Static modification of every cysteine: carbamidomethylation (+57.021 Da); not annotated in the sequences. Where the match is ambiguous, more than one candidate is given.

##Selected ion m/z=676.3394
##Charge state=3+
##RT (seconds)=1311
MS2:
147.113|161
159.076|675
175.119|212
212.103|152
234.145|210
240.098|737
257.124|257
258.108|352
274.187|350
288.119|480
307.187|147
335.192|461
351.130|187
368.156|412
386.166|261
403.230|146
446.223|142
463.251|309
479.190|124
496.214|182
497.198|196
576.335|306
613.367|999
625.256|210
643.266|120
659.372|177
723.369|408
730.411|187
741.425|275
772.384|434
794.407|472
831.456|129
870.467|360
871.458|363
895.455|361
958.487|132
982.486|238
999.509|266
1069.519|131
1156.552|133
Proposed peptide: SAELNKEVSSSTAM[Oxidation]IQTSK - confident
Molecular formula: C82H143N23O34S
Calculated mass: 2025.9889 Da
Error: +3.7 ppm
Matched intensity: 50%
Cleavages seen: 14 of 18
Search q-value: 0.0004
Protein's organism: Capra hircus
Precursor neutral mass: 2025.996 Da
Order not fixed by the main ion series: S1-A2, L4-E7
Ion assignments: y1 147.113, b2 159.076, y2 234.145, b3 288.119, y3 335.192, y4-NH3 446.223, y4 463.251, y5 576.335, y6-CH4SO 659.372, y6 723.369, y7-CH4SO 730.411, b7 772.384, y7 794.407, y8-CH4SO 831.456, b8 871.458, y8 895.455, b9 958.487, y9 982.486, y10 1069.519, y11 1156.552

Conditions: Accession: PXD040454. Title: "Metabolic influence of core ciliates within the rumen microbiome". The sample originates from Capra hircus. Proteins were subjected to digestion with trypsin. Measured on Q Exactive HF.